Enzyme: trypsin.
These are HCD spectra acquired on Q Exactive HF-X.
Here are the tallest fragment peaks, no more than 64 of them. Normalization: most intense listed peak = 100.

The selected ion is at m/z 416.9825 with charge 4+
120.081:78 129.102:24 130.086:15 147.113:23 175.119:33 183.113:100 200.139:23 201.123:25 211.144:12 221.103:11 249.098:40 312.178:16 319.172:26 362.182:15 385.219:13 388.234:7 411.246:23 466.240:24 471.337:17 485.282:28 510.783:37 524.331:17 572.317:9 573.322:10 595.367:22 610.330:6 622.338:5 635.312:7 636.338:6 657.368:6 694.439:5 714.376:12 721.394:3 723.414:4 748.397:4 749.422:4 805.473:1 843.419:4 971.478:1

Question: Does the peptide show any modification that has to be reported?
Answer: The answer is no.

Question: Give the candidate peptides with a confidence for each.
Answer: DLRLTDEQVALVHR (0.99)

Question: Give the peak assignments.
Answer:
m/z 175.119: y1
m/z 201.123: a2
m/z 411.246: y3
m/z 595.367: y5
m/z 524.331: y4
m/z 312.178: y2
m/z 385.219: b3
m/z 714.376: b6
m/z 694.439: y6
m/z 843.419: b7
m/z 971.478: b8
m/z 805.473: y7-NH3

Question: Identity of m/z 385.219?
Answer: m/z 385.219 is b3: the first 3 residues (DLR), charge 1+.

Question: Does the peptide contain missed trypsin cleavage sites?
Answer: Cleavage did not occur after R3; the total is 1.

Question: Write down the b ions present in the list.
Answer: b3, b6, b7 and b8.